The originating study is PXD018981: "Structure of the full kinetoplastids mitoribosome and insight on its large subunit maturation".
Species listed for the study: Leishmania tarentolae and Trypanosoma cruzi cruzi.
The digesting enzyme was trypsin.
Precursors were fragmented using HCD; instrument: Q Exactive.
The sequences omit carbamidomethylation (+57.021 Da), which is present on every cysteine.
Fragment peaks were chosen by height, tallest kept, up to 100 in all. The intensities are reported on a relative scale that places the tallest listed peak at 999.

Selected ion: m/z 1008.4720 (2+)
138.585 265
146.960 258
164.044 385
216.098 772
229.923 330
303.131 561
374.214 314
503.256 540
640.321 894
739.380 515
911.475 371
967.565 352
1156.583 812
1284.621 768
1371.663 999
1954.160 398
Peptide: SQSPSSASGASSAATVHEQAR, probability 99%
Bond coverage: 10 of 20
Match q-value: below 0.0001
Protein match: Uncharacterized protein (LtaPh_3317300, A0A640KWM2)
Location: 482-502
Measured neutral mass: 2014.929 Da
Peak assignments:
216.098  b2
303.131  b3
374.214  y3
503.256  y4
640.321  y5
739.380  y6
911.475  y8
1156.583  y11
1284.621  y13
1371.663  y14